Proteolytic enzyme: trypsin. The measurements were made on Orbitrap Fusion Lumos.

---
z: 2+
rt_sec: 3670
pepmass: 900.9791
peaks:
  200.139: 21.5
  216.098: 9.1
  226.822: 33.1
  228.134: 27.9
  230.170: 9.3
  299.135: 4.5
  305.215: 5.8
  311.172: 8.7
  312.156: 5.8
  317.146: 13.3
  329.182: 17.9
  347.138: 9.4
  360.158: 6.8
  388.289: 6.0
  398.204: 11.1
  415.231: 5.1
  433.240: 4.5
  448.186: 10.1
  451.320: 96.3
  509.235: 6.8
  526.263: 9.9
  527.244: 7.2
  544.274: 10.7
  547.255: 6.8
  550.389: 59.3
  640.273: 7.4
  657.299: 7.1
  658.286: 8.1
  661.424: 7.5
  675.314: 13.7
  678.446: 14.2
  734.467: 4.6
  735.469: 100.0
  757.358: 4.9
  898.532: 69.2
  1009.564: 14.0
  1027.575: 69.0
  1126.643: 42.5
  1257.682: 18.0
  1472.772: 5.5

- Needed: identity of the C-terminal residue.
  Residue: lysine (K).

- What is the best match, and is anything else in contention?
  {"NLTSQMVEYGQVK[+304.2071]": 0.99}

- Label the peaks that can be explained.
  451.320 y1
550.389 y2
678.446 y3
735.469 y4
898.532 y5
1027.575 y6
1126.643 y7
1257.682 y8
1472.772 y10
228.134 b2
329.182 b3
544.274 b5
675.314 b6
661.424 y3-NH3
1009.564 y6-H2O
311.172 b3-H2O
312.156 b3-NH3
398.204 b4-H2O
526.263 b5-H2O
527.244 b5-NH3
657.299 b6-H2O
658.286 b6-NH3
757.358 b7-NH3
200.139 a2
216.098 SQ internal
299.135 TSQ-H2O internal
317.146 TSQ internal
347.138 SQM internal
360.158 MVE internal
448.186 TSQM internal
305.215 tag ion

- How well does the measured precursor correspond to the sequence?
  Against the calculated m/z of 900.9779, the error is +1.3 ppm.

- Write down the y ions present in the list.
  y1, y2, y3, y4, y5, y6, y7, y8 and y10.